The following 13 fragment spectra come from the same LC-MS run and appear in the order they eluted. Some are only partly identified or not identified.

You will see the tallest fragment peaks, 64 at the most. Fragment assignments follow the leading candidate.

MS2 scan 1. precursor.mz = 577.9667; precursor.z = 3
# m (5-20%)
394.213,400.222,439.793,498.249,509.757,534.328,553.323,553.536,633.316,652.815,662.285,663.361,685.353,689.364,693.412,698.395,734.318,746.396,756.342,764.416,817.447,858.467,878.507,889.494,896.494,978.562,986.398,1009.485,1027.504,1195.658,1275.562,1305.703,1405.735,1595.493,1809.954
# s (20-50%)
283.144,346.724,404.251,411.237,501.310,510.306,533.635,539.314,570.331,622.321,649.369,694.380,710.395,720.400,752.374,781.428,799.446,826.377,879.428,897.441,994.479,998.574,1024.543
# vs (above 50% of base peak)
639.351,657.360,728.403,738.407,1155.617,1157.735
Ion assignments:
mz,ion
400.222,y8-H3PO4++
404.251,y3
501.310,y4
570.331,y5-H3PO4
649.369,b7-H2O
657.360,y6-H3PO4
720.400,b8-H2O
728.403,y7-H3PO4
738.407,b8
752.374,y15++
799.446,y8-H3PO4
817.447,b9-H2O
826.377,y7
896.494,y9-H3PO4
994.479,y9
1024.543,y11-H3PO4
Candidate peptides:
  EVVKGPGAPAASS[Phospho]PTRK | good

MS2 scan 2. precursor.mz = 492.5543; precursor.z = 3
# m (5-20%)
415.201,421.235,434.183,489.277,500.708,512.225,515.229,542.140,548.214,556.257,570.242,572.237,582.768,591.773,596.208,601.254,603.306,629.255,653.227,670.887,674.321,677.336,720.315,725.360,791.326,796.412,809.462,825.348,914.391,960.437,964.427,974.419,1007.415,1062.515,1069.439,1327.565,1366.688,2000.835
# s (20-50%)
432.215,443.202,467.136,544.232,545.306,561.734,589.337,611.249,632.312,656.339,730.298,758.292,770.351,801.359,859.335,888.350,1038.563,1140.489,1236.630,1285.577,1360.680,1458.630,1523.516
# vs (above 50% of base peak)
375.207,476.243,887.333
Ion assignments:
mz,ion
415.201,y7-H2O++
467.136,int PE[Cation:Al]SE
476.243,y4
500.708,b8++
544.232,y9++
589.337,y5
601.254,a5
611.249,b5-H2O
629.255,b5
730.298,a6
758.292,b6
859.335,a7
887.333,b7
1069.439,y9-H2O
Candidate peptides:
  YKPESEELTAER with an aluminium ion in place of three protons (+23.958 Da); the site is not settled | tentative

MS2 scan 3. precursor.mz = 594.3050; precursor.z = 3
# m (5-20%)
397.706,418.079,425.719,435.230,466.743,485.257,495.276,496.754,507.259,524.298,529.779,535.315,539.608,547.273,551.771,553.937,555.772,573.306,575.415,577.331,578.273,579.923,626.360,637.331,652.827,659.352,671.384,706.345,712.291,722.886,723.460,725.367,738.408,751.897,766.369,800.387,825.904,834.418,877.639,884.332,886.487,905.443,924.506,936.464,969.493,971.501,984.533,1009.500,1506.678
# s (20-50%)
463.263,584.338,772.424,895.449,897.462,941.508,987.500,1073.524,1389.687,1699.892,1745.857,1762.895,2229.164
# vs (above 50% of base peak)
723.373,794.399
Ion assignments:
mz,ion
397.706,y7++
435.230,b8-NH3++
485.257,b9-H2O++
529.779,b10++
547.273,y10-NH3++
555.772,y10++
584.338,b5
671.384,b6
706.345,y6-NH3
723.373,y6
772.424,b7
794.399,y7
825.904,y15-NH3++
834.418,y15++
895.449,y8
969.493,b9-H2O
987.500,b9
1009.500,y9
Candidate peptides:
  LNKEVSTNTAM[Oxidation]IQTSK | good

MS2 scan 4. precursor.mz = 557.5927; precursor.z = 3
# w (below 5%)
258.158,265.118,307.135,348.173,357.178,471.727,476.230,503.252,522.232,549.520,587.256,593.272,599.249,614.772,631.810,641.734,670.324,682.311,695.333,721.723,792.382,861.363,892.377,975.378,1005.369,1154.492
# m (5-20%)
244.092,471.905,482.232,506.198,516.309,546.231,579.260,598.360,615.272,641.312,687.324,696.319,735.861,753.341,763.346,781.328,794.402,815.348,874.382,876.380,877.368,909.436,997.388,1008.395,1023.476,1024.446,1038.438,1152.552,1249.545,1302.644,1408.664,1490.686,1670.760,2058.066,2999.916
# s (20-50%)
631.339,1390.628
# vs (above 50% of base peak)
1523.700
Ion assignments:
mz,ion
244.092,int DQ
357.178,int DQL
516.309,y4
631.339,y5
631.810,y10-H2O++
696.319,y11-NH3++
753.341,y12-H2O++
794.402,y6
877.368,b7
909.436,y7
1024.446,y8
1152.552,y9
1408.664,y11
1523.700,y12
1670.760,p
Candidate peptides:
  FDQQKN[Deamidated]DYDQLQK | good

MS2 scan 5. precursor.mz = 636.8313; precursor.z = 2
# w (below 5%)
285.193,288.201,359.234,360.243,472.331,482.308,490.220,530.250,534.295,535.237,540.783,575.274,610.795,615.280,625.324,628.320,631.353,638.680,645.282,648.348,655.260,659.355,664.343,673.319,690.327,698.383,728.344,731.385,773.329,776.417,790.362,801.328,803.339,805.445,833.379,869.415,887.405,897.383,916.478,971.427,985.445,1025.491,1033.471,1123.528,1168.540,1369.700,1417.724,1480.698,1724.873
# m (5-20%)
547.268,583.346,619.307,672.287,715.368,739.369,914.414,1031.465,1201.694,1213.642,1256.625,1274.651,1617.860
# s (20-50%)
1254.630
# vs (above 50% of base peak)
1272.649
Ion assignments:
mz,ion
288.201,y2
359.234,y3
472.331,y4
534.295,b4
625.324,y5
628.320,p-NH3++
648.348,b5
739.369,y6
801.328,b6
897.383,b7-NH3
914.414,b7
985.445,b8
1031.465,y8
1272.649,p
Candidate peptides:
  LKYENELALR with an aluminium ion in place of three protons (+23.958 Da); the site is not settled | tentative

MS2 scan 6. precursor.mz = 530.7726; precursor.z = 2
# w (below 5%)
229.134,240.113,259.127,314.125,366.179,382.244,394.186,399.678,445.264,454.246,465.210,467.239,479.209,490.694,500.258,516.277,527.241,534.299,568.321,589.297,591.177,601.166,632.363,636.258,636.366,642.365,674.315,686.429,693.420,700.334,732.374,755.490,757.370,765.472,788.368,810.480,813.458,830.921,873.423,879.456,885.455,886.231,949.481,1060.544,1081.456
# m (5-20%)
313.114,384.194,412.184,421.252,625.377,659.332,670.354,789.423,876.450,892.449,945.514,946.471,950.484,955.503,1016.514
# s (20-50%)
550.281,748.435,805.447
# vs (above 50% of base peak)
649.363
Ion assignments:
mz,ion
313.114,b4
412.184,b5
421.252,y3
649.363,y5
748.435,y6
805.447,y7
945.514,y9
1060.544,p
Candidate peptides:
  DGT[Dehydrated]GVVEFVR | fair
  D[Dehydrated]GTGVVEFVR | speculative

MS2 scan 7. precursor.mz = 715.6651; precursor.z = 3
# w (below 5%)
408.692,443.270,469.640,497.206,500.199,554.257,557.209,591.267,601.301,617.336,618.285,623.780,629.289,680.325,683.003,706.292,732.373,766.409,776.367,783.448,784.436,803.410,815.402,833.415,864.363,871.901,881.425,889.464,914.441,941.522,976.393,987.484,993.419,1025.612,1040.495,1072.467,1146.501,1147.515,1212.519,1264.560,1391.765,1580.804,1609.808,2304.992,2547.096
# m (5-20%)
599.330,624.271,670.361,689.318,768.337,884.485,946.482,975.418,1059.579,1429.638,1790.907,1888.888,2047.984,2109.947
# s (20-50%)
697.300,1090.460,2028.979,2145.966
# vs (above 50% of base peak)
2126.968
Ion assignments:
mz,ion
497.206,b8++
599.330,y6-H3PO4
623.780,b11-H2O++
624.271,b11-NH3++
670.361,y7-H3PO4
680.325,b12-H2O++
683.003,p-H3PO4+++
697.300,y6
768.337,y7
776.367,y14-H2O++
783.448,y8-H3PO4
881.425,y8
884.485,y9-H3PO4
941.522,y10-H3PO4
975.418,b8-H2O
976.393,b8-NH3
993.419,b8
1146.501,b10-NH3
1264.560,b11
1790.907,y17-H3PO4
1888.888,y17
Candidate peptides:
  QQGFDRNM[Oxidation]LGTLAGANS[Phospho]LR | good

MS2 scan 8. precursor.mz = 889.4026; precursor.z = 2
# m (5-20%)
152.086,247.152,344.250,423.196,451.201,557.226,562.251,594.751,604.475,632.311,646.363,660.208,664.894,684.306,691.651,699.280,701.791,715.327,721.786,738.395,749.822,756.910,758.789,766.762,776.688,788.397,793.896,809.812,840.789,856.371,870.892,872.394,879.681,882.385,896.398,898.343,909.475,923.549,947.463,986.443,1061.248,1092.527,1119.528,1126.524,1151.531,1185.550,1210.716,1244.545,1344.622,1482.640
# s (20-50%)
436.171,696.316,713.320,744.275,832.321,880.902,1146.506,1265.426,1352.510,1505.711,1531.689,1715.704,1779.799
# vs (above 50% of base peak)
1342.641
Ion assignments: -
Candidate peptides: no reliable match

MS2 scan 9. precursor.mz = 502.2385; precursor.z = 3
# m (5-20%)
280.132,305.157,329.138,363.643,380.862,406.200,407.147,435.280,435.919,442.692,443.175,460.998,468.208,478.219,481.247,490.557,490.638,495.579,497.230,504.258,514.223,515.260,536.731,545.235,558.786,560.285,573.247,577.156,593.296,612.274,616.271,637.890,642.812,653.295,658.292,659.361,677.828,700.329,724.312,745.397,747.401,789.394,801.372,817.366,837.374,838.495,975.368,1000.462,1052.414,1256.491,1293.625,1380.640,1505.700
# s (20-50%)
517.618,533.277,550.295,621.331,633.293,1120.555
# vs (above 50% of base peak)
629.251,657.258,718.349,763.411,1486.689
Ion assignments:
mz,ion
305.157,y2-NH3
329.138,b5++
435.280,y3
442.692,b7++
478.219,b8++
504.258,b4
533.277,y4-NH3
550.295,y4
621.331,y5
657.258,b5
718.349,y6-NH3
Candidate peptides:
  ARFEELNADLFR + an aluminium ion in place of three protons (+23.958 Da) (site open) | tentative

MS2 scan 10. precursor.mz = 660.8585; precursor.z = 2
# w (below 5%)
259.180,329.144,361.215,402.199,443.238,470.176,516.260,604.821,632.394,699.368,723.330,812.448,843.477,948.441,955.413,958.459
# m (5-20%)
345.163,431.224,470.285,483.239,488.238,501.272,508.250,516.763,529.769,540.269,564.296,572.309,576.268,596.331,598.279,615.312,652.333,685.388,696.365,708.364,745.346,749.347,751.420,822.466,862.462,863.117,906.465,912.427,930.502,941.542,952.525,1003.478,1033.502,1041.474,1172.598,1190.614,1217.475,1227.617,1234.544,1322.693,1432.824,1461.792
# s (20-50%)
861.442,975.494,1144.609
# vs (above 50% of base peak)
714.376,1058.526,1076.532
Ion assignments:
mz,ion
259.180,a3
329.144,int DVN
402.199,b4
431.224,b8++
501.272,b5
529.769,b10-H2O++
598.279,b6-NH3
615.312,b6
696.365,b7-H2O
714.376,b7
861.442,b8
958.459,b9-NH3
975.494,b9
1058.526,b10-H2O
1076.532,b10
1172.598,b11-NH3
Candidate peptides:
  KGTDVNVFNTIL | firm

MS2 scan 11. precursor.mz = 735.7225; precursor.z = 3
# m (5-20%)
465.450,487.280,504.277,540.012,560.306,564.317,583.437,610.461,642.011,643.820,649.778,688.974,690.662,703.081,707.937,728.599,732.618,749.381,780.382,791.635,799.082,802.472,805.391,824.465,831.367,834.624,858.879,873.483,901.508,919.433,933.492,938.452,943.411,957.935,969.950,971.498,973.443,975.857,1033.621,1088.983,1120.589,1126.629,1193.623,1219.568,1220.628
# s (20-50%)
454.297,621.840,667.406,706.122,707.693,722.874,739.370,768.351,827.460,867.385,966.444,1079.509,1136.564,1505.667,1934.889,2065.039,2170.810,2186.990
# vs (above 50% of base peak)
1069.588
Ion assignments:
mz,ion
454.297,y4
504.277,int DKLF
643.820,b12-H2O++
667.406,y6
867.385,b7
901.508,y8
938.452,a8
966.444,b8
1069.588,y10
1126.629,y11
1136.564,b10
Candidate peptides:
  SDKLFEM[Oxidation]VLGPAAYNVPLPK | good

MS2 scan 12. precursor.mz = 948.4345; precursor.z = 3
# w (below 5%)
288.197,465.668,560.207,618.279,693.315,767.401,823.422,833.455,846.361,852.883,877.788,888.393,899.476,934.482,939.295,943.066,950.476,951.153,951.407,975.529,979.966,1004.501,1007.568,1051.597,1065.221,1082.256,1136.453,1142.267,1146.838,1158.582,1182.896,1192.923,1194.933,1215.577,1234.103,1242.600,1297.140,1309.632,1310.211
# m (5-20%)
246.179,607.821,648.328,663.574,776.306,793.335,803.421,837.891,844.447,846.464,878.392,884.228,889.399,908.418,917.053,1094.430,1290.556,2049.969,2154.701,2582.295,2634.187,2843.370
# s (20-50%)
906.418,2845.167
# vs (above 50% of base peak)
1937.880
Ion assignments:
mz,ion
648.328,y5
776.306,b7-NH3
793.335,b7
844.447,y7
889.399,b8-NH3
906.418,b8
1937.880,y17
Candidate peptides:
  SSEM[Dioxidation]NVLIPTEGGDFNEFPVPEQFK | tentative

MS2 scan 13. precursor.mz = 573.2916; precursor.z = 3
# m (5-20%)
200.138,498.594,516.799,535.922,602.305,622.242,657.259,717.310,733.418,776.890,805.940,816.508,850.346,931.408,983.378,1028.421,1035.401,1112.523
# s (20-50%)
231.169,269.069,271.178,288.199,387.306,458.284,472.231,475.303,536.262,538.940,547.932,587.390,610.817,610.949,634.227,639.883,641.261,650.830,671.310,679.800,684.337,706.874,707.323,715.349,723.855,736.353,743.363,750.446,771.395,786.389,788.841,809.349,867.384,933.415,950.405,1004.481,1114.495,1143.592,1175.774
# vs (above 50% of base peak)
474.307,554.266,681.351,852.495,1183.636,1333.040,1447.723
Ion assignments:
mz,ion
200.138,a2
271.178,y2-NH3
288.199,y2
474.307,y4
587.390,y5
681.351,y11++
733.418,y6-NH3
750.446,y6
850.346,b7-NH3
867.384,b7
950.405,b8-H2O
1004.481,y8
Candidate peptides:
  NLEPLFETYLSVLR plus an aluminium ion in place of three protons (+23.958 Da), site not determined | good

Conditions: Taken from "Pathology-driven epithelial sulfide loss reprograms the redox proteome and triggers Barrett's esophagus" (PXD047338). The sample material stems from Homo sapiens. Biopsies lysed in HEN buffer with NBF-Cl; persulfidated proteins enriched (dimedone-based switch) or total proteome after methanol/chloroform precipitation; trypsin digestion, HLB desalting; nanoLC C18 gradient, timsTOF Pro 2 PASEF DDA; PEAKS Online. Protein digestion was performed with trypsin. The instrument was timsTOF Pro 2.